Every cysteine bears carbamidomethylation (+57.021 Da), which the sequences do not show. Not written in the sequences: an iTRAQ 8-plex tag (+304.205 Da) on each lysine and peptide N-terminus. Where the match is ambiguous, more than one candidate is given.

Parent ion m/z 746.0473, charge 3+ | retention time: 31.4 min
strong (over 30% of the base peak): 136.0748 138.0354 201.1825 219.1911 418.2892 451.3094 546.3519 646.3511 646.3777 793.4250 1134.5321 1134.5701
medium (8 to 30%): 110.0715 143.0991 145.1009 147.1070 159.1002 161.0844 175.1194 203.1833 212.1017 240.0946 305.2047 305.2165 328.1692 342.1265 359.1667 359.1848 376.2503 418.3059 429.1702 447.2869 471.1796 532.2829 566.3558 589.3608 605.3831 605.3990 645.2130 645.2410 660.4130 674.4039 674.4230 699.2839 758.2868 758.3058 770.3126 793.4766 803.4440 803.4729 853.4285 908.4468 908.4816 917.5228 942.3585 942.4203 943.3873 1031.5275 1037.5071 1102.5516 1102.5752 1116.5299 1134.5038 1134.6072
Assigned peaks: 175.12 is y1 +R, 646.38 is y5, 793.43 is y6 +F, 908.45 is y7 +D, 1037.51 is y8 +E, 1134.57 is y9 +P, 418.29 is b1 +I, 546.35 is b2 +Q, 674.42 is b3 +Q, 803.44 is b4 +E, 1031.53 is b6 +NN, 1102.58 is b7 +A, 532.28 is y4-NH3, 1116.53 is y9-H2O, 342.13 is int PED, 359.17 is int FPN, 429.17 is int ENNA
Possible identities:
1. IQQENNAPEDFPNFIR	99%
Modifications: only the fixed ones | Monoisotopic mass: 2235.1227 Da | Error: -1.2 ppm | Matched intensity: 36% | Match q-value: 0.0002 | Stretches of unproven order: P12-I15

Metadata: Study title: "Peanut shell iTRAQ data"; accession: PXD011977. Sample: Arachis hypogaea. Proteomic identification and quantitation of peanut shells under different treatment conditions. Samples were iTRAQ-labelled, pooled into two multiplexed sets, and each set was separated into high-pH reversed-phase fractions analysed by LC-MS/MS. Experimental condition: run type: fraction series; material: shell; extract: high-pH reversed-phase peptide fraction; itraq channels: mixed treatment conditions. The proteins were cleaved with trypsin. Data were collected on TripleTOF 5600.